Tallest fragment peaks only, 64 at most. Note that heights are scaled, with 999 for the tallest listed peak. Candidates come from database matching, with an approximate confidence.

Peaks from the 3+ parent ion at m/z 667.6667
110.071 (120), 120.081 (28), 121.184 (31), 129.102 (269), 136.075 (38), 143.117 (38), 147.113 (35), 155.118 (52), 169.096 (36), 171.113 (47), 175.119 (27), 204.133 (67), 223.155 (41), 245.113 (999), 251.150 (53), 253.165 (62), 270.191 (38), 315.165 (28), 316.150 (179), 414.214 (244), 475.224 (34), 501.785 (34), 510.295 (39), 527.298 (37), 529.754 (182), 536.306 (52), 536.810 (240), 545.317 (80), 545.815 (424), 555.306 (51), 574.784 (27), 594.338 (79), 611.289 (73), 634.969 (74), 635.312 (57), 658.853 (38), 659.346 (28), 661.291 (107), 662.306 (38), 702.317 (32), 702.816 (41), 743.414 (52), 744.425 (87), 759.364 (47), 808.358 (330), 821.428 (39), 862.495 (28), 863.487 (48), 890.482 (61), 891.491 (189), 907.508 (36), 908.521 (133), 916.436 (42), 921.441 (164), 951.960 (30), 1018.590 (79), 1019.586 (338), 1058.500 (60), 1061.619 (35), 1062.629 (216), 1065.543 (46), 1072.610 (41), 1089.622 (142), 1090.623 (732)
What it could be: {"VAGEKLGNGNYHEWIEGK": 0.60}
Neutral mass: 1999.978 Da
Peak labels:
imm. H: 110.071
y1-H2O: 129.102
imm. Y: 136.075
a2: 143.117
y1: 147.113
b2: 171.113
y2: 204.133
y3-H2O: 315.165
y3-NH3: 316.150
y12²⁺: 702.317
y12²⁺ isotope: 702.816
Further peaks fit a co-eluting peptide: IYHIFGEGGGER, charge 2, m/z 667.83; its peaks: y1 175.119, b3 414.214, y5 475.224, b4 527.298, y7 661.291, y8 808.358, y9 921.441, y10 1058.500

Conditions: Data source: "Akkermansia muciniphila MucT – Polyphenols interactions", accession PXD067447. Biological source: Akkermansia muciniphila ATCC BAA-835. Sample details: strain: MucT (ATCC BAA-835); material: cells; medium: basal medium; treatment: vehicle control; time: 21 h. The enzyme used for digestion was trypsin. MS instrument: Orbitrap Exploris 480 | fragmentation: HCD.